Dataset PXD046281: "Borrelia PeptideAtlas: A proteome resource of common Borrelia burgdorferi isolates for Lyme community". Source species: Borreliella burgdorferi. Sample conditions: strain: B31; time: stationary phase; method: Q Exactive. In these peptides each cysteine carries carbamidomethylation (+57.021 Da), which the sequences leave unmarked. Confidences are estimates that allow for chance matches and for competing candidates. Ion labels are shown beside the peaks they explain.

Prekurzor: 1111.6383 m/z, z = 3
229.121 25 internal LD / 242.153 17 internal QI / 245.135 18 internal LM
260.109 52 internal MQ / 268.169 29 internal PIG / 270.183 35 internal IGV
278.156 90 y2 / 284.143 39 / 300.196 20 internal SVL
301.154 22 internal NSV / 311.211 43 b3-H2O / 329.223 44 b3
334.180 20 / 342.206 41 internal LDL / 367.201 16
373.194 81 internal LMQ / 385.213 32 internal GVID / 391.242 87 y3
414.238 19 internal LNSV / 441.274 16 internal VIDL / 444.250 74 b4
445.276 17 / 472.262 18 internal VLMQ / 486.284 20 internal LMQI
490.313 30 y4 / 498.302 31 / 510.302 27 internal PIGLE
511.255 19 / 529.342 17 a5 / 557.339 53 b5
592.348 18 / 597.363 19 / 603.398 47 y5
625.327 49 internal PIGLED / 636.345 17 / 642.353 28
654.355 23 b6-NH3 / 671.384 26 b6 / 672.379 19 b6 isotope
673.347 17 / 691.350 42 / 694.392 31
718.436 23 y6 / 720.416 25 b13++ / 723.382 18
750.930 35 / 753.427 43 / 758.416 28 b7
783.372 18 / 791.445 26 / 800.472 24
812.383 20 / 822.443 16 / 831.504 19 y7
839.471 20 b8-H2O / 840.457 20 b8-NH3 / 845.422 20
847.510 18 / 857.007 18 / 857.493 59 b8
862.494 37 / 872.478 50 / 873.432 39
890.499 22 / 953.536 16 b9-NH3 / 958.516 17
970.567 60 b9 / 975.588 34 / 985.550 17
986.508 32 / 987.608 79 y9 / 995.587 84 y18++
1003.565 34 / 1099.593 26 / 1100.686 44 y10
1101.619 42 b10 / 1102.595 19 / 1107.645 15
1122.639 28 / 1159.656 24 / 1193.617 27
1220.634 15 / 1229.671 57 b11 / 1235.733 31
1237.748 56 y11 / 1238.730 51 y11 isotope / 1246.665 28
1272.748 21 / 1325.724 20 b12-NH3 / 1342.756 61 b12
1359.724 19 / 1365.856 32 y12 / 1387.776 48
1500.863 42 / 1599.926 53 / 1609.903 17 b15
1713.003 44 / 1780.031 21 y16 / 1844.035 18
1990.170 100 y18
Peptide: SKLDLNSVLMQIPIGLEDKHIGVIDLVLMK selected as M+1, probability 0.90
Modified residues: none | Theoretical neutral mass: 3330.8659 Da | Explained intensity: 60% | Bonds covered: 23 of 29 | Neutral mass: 3331.893 Da (M+1 peak) | Order not shown by the fragments: S1-L3, L16-D18, G22-V23, M29-K30